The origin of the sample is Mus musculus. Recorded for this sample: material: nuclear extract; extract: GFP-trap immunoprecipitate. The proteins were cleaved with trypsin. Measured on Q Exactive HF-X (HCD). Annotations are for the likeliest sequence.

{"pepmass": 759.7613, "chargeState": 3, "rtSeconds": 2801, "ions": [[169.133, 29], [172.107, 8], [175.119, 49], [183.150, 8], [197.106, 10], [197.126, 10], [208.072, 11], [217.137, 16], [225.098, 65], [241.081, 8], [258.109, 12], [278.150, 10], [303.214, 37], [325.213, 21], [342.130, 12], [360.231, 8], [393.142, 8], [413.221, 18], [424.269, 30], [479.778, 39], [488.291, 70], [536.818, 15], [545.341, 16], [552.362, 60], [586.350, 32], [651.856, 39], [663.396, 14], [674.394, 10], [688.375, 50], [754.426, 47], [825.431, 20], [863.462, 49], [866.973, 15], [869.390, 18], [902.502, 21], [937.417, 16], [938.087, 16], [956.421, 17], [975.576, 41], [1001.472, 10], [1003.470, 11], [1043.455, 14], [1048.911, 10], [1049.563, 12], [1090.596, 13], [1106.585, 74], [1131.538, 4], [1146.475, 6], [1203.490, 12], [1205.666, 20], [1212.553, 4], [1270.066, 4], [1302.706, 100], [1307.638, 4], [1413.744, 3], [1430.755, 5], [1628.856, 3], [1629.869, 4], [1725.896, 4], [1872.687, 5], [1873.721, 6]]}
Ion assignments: y1 = 175.119 | y2 = 303.214 | y4 = 545.341 | y7 = 902.502 | y8 = 1049.563 | y9 = 1106.585 | y11 = 1302.706 | y11^2 = 651.856 | y12 = 1430.755 | y14 = 1628.856 | y15^2 = 863.462 | b4 = 424.269 | b5 = 552.362 | b6^2 = 325.213 | b9 = 975.576 | b9^2 = 488.291 | b10^2 = 536.818 | b11^2 = 586.350 | b16^2 = 866.973 | y12-NH3 = 1413.744 | b9-NH3^2 = 479.778 | y14 iso1 = 1629.869
Assignment: RAPVKPPTQPVGFDLEIEKR - firm
Modified residues: none
Monoisotopic mass: 2276.2641 Da
Error: -0.9 ppm
Matched intensity: 56%
Backbone bonds with an ion: 12 of 19
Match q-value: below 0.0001
Protein match: Targeting protein for Xklp2 (Tpx2, A2APB8)
Position in protein: 421-440
Observed mass: 2276.262 Da
Residues the ladder does not order: R1-V4, P7-T8, D14-E16, I17-E18